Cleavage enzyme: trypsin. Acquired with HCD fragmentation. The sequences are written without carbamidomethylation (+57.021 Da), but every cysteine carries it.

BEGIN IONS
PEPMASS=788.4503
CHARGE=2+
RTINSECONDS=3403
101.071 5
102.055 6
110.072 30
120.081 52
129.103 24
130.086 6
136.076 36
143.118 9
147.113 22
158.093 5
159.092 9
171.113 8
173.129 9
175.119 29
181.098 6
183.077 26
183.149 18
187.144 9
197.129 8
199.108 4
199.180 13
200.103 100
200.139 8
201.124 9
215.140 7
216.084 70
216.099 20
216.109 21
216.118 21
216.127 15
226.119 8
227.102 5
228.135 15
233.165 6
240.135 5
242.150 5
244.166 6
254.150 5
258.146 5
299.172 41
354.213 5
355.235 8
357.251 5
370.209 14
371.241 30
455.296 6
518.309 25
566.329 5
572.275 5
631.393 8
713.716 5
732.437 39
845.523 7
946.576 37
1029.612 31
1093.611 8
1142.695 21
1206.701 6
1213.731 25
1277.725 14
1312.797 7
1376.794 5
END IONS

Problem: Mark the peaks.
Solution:
m/z 200.103: b2
m/z 120.081: Imm-F
m/z 299.172: b3
m/z 732.437: y6
m/z 946.576: y8
m/z 1029.612: y9-CH4SO
m/z 371.241: y3
m/z 175.119: y1
m/z 183.077: b2-NH3
m/z 1213.731: y11-CH4SO
m/z 518.309: y4
m/z 1142.695: y10-CH4SO
m/z 228.135: int(QV)
m/z 1277.725: y11
m/z 370.209: b4
m/z 187.144: int(TL-CO)
m/z 143.118: int(VA-CO)
m/z 1093.611: y9
m/z 197.129: int(PV)
m/z 631.393: y5
m/z 200.139: int(QV-CO)
m/z 171.113: int(VA)
m/z 215.140: int(TL)
m/z 1312.797: y12-CH4SO
m/z 845.523: y7
m/z 1206.701: y10
m/z 354.213: y3-NH3
m/z 101.071: Imm-Q
m/z 158.093: y1-NH3
m/z 1376.794: y12
m/z 566.329: b6-CH4SO

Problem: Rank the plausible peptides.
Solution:
- AQVALM[+15.9949]TLTLFPVR, 0.99

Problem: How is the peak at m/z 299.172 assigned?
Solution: The signal at m/z 299.172 corresponds to b3, namely the first 3 residues (AQV), charge 1+.

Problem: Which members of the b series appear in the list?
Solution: b2, b3 and b4.

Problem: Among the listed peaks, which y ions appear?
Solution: y1, y3, y4, y5, y6, y7, y8, y9, y10, y11 and y12.

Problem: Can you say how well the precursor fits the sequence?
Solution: The calculated m/z is 788.4500, so the error is +0.4 ppm.